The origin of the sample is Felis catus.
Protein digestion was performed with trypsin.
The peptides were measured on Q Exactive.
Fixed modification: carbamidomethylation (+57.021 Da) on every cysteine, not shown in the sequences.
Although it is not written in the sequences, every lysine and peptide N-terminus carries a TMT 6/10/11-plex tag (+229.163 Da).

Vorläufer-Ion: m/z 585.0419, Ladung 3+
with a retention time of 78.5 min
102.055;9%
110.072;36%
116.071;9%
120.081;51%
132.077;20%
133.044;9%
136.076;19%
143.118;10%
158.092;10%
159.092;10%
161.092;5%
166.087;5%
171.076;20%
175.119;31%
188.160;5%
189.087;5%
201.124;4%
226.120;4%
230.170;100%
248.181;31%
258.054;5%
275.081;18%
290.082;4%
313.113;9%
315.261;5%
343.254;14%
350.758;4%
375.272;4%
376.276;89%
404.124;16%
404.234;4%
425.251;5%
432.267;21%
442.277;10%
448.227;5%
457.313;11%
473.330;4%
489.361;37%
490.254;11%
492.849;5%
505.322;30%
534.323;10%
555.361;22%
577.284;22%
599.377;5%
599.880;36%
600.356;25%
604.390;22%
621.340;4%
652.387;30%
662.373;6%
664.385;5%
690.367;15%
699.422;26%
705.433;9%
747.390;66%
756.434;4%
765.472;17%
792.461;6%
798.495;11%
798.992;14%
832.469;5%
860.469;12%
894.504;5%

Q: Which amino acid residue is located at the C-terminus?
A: Residue: arginine (R).

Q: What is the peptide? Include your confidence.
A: {"LKVNVADLPGLR": "almost certain, 99%"}

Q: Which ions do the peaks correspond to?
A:
158.092 → y1-NH3
175.119 → y1
230.170 → intact tag
315.261 → a1
343.254 → b1
350.758 → b2++
425.251 → y4-NH3
442.277 → y4
457.313 → b4++
555.361 → y5
599.880 → b7++

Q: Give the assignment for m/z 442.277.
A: m/z 442.277: y4, the last 4 residues (PGLR), charge 1+.

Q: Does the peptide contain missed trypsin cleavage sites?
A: 1, namely after K2.

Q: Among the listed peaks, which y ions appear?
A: y1, y4 and y5.

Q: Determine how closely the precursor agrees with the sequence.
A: theoretical_mz=585.0415; error=+0.6 ppm.